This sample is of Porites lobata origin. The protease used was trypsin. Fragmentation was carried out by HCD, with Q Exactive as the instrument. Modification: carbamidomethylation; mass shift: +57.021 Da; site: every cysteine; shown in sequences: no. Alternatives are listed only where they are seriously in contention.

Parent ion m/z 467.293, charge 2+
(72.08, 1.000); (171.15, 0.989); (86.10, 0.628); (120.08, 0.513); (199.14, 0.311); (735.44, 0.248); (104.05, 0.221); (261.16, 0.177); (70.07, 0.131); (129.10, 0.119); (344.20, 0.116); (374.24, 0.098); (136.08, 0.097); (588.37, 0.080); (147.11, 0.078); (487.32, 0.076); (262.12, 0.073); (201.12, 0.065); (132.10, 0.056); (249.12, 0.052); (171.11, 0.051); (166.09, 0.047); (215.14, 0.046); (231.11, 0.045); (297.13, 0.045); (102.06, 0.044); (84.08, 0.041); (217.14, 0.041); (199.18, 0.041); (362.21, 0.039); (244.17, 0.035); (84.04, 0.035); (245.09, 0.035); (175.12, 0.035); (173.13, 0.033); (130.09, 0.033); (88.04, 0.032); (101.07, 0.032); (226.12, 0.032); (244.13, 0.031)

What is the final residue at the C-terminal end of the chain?
Lysine (K).

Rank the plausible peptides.
VVFTLLNK [secure]

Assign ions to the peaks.
72.08: imm(V), 84.08: imm(K-NH3), 86.10: imm(L/I), 120.08: imm(F), 129.10: y1-H2O, 130.09: y1-NH3, 147.11: y1, 171.15: a2, 199.14: b2, 215.14: internal TL, 231.11: internal FT-H2O, 244.13: y2-NH3, 244.17: y4++, 249.12: internal FT, 261.16: y2, 344.20: internal FTL-H2O, 362.21: internal FTL, 374.24: y3, 487.32: y4, 588.37: y5, 735.44: y6